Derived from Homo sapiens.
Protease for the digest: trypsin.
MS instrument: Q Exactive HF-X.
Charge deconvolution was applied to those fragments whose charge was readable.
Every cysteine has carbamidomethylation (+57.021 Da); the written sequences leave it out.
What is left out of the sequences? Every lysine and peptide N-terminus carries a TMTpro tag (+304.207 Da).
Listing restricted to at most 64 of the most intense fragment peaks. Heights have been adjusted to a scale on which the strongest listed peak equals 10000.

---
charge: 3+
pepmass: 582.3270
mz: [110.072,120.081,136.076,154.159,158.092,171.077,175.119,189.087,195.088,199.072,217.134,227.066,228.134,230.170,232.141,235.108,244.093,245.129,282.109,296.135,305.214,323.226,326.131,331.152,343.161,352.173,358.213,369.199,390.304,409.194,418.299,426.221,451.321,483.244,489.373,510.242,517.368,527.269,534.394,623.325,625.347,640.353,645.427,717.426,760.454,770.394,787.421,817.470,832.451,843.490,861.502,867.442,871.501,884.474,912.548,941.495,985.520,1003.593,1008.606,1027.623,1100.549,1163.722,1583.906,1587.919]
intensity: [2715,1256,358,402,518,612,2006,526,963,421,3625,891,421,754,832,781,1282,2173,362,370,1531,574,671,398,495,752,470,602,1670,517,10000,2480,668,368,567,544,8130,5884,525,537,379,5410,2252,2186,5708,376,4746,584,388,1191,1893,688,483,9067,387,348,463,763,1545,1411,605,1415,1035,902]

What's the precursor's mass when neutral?
Mass (neutral) 1743.959 Da, computed as (m/z − 1.00728) × 3.

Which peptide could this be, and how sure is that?
LVQDTPFLTGHGR
Estimated confidence: firm
Also possible: none close

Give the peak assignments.
418.299  b1
884.474  y8
517.368  b2
527.269  y5
760.454  b4
640.353  y6
787.421  y7
217.134  internal PF-CO
110.072  immonium H
426.221  y4
645.427  b3
245.129  internal PF
175.119  y1
861.502  b5
390.304  a1
305.214  cleaved tag
244.093  internal QD
120.081  immonium F
843.490  b5-H2O
195.088  internal GH
232.141  y2
352.173  y3-NH3
867.442  y8-NH3
1100.549  y10
369.199  y3
489.373  a2
510.242  y5-NH3
623.325  y6-NH3
158.092  y1-NH3
409.194  y4-NH3
343.161  internal VQD
358.213  internal PFL
985.520  y9
228.134  internal VQ
770.394  y7-NH3
296.135  internal TGH

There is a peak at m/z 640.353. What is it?
m/z 640.353 corresponds to y6, i.e. the last 6 residues (LTGHGR), charge 1+.

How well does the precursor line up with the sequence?
The m/z calculates to 582.3270, so the error is -0.1 ppm.

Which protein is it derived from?
Caspase recruitment domain-containing protein 19 (CARD19, Q96LW7), residues 10 to 22.